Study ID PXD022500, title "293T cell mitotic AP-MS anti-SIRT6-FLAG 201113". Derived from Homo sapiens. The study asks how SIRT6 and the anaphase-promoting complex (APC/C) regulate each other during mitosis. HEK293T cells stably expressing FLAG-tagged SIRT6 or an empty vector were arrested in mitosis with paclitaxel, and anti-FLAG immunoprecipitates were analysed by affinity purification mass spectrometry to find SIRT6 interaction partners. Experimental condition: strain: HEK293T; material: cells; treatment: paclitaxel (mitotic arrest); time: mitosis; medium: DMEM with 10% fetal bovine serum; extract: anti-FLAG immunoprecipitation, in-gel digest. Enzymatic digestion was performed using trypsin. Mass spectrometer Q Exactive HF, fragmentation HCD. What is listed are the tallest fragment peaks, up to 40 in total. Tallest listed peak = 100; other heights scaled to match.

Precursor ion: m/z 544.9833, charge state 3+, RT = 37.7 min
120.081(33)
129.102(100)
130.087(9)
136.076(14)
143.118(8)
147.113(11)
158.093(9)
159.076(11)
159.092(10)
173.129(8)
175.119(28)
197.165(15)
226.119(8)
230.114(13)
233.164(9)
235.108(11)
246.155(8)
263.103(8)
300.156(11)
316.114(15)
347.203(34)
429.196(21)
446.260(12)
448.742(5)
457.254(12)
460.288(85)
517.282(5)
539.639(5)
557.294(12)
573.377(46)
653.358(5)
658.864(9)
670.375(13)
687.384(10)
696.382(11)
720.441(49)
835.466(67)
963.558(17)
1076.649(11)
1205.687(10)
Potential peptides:
- KIE(cam)EIKDFLLTAR: 75%
- KIEE(cam)IKDFLLTAR: 15%
Localization is not certain.
Species: Homo sapiens
Measured neutral mass: 1631.928 Da
Fragment assignments for the first candidate:
- F immonium, 120.081
- y1-17, 158.093
- y1, 175.119
- DF-28 internal, 235.108
- y2, 246.155
- DF internal, 263.103
- IE(cam) internal, 300.156
- E(cam)E internal, 316.114
- y3, 347.203
- IE(cam)E internal, 429.196
- b7-17^2+, 448.742
- b7^2+, 457.254
- y4, 460.288
- b4, 557.294
- y5, 573.377
- b5-17, 653.358
- b5, 670.375
- y11^2+, 696.382
- y6, 720.441
- y7, 835.466
- y8, 963.558
- y9, 1076.649
- y10, 1205.687